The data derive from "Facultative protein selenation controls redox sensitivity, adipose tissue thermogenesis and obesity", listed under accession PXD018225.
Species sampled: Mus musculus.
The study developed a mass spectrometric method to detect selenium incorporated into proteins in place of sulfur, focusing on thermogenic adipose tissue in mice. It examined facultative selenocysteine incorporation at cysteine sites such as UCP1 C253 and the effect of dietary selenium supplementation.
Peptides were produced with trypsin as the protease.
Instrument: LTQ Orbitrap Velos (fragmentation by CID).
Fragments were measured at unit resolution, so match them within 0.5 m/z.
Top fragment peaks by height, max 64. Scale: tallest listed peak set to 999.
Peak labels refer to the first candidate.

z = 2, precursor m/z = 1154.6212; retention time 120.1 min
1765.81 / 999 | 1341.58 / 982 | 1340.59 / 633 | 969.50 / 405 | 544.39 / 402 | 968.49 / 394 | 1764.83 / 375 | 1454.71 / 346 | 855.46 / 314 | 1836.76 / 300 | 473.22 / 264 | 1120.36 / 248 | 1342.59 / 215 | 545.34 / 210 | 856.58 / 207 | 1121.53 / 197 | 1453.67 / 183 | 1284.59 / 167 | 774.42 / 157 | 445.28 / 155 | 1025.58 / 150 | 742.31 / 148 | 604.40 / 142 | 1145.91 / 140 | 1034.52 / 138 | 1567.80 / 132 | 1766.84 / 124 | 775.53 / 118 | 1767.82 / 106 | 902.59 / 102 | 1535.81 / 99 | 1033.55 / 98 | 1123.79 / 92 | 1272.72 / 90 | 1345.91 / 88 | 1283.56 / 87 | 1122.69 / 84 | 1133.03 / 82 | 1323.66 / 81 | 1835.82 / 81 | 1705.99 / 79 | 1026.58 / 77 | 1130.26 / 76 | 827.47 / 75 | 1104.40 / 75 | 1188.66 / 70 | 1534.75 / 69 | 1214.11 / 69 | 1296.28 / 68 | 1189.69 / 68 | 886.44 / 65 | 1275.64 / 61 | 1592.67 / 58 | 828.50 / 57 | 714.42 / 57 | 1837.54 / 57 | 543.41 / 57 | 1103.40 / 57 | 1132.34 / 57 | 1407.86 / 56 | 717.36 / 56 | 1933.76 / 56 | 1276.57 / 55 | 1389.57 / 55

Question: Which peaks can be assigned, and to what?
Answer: 604.40 y2 +C(nem)K(tmt); 717.36 y3 +L; 774.42 y4 +G; 902.59 y5 +Q; 1033.55 y6 +M; 1120.36 y7 +S; 1283.56 y8 +Y; 1340.59 y9 +G; 1453.67 y10 +I; 1764.83 y13 +PTL; 1835.82 y14 +A; 473.22 b2 +(tmt)-GW; 544.39 b3 +A; 742.31 b5 +PT; 855.46 b6 +L; 968.49 b7 +I; 1025.58 b8 +G; 1188.66 b9 +Y; 1275.64 b10 +S; 1534.75 b12 +MQ; 1103.40 y7-NH3; 1323.66 y9-NH3; 445.28 a2; 714.42 a5; 827.47 a6; 856.58 b6 iso1; 1026.58 b8 iso1; 1121.53 y7 iso1; 1276.57 b10 iso1

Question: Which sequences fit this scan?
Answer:
1. (tmt)-GWAPTLIGYSMQGLC(nem)K(tmt) (confident, 99%)

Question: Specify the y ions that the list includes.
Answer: y2, y3, y4, y5, y6, y7, y8, y9, y10, y13 and y14.

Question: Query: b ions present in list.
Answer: b2, b3, b5, b6, b7, b8, b9, b10 and b12.